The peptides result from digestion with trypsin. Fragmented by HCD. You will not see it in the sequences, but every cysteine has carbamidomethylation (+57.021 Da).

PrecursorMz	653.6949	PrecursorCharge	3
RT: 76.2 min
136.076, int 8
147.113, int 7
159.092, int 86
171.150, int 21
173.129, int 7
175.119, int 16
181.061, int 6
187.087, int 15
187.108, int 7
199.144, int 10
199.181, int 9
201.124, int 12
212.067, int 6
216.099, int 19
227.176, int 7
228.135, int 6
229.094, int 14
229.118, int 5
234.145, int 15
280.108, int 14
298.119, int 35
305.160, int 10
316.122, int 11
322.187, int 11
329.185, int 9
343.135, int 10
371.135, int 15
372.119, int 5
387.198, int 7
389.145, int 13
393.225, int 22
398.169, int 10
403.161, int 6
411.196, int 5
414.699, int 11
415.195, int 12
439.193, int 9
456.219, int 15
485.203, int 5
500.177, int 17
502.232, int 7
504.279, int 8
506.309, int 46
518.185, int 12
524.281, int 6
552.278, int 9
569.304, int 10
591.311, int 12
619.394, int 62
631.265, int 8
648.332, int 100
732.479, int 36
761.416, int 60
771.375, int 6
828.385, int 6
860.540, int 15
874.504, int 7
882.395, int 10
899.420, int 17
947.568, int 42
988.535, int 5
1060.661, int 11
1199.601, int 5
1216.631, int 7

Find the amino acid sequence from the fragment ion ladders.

The precursor m/z of 653.6949 at charge 3+ translates to a neutral mass of 1958.063 Da.

From a start of water plus a proton (19.018), the y ions read from the C-terminal end:
y1 175.119: +156.101 = R
y2 322.187: +147.068 = F
y3 393.225: +71.038 = A
y4 506.309: +113.084 = L/I
y5 619.394: +113.085 = L/I
y6 732.479: +113.085 = L/I
y7 860.540: +128.061 = Q
y8 947.568: +87.028 = S
y9 1060.661: +113.093 = L/I
Going from the last y ion to the whole peptide (MH+): 898.41 = a stretch that the mass alone does not identify

Starting from a proton (1.007), the b series reads from the N-terminus:
b2 199.144: +198.137 = a gap consistent with V + V
b ion 828.385: +629.241 = a stretch that the mass alone does not identify
b ion 899.420: +71.035 = A

What the steps support is (198.137 Da)(629.241 Da)ALSQLLLAFR; they leave the rest open. Leu and Ile weigh the same, so both are written L.

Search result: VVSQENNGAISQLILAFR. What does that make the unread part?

VV accounts for the 198.137 gap (calc. 198.137).
SQENNG accounts for the 629.241 gap (calc. 629.241).
Its calculated mass is 1958.059 Da, and the precursor gives 1958.063.

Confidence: firm, 99%
Identified fragments:
175.119	y1
322.187	y2
393.225	y3
506.309	y4
619.394	y5
732.479	y6
860.540	y7
947.568	y8
1060.661	y9
199.144	b2
828.385	b8
899.420	b9
305.160	y2-NH3
882.395	b9-NH3
171.150	a2
329.185	internal-ISQ